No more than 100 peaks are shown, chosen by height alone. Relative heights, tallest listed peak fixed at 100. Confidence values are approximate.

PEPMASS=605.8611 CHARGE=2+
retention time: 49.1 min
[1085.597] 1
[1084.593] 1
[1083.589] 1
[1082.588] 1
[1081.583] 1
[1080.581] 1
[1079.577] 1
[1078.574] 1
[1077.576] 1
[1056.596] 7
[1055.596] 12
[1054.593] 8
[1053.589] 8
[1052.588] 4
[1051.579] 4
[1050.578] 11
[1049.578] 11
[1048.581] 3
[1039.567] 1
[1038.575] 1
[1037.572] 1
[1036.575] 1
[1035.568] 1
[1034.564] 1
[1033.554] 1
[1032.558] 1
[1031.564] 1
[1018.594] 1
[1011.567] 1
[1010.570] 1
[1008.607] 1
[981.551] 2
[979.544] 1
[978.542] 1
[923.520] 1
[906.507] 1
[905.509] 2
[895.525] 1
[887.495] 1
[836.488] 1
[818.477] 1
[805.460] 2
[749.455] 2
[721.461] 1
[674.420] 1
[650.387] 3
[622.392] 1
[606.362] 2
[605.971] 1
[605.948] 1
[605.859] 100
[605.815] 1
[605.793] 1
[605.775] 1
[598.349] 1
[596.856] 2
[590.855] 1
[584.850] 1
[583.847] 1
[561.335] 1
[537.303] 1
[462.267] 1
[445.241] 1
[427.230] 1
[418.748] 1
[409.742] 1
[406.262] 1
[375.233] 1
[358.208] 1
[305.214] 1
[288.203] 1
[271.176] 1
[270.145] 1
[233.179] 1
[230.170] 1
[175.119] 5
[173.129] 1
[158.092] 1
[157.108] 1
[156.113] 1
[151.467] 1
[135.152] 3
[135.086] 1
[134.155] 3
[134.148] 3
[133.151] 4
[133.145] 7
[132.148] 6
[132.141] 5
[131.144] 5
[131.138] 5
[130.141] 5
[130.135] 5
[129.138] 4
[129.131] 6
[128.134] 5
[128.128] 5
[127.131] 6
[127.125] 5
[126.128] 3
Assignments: tag reporter at 126.128, tag reporter at 127.125, tag reporter at 127.131, tag reporter at 128.128, tag reporter at 128.134, tag reporter at 129.131, tag reporter at 129.138, tag reporter at 130.135, tag reporter at 130.141, tag reporter at 131.138, tag reporter at 131.144, tag reporter at 132.141, tag reporter at 132.148, tag reporter at 133.145, tag reporter at 133.151, tag reporter at 134.148, tag reporter at 134.155, tag reporter at 135.152, y1-H2O at 157.108, y1-NH3 at 158.092, y1 at 175.119, y2-NH3 at 271.176, y2 at 288.203, cleaved tag at 305.214, y3-NH3 at 358.208, y3 at 375.233, b1 at 406.262, y4-NH3 at 445.241, y4 at 462.267, b2 at 537.303, y5 at 561.335, precursor-H2O^2+ at 596.856, precursor^2+ at 605.859, precursor^2+ M+1 at 606.362, a3 at 622.392, b3 at 650.387, y6 at 674.420, a4 at 721.461, b4 at 749.455, y7 at 805.460, b5-H2O at 818.477, b5 at 836.488, a6 at 895.525, b6-H2O at 905.509, b6-H2O M+1 at 906.507, b6 at 923.520, b7-H2O at 1018.594
Assignment: (+304.21)-TMLVSSLR
Match probability: 99%
Next best: none
Theoretical neutral mass: 1209.7076 Da; Backbone bonds with an ion: 7 of 7; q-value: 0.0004; Neutral mass: 1209.708 Da

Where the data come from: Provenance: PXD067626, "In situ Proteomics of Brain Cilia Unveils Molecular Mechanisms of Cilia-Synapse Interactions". The biological source of the sample is Mus musculus. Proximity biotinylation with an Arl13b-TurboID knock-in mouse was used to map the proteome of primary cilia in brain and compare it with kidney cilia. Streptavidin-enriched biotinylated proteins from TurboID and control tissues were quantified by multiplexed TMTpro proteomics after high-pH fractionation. Sample details: extract: streptavidin-enriched biotinylated proteins; fraction: fraction 10. Cleavage enzyme: trypsin. Which fragmentation method? HCD.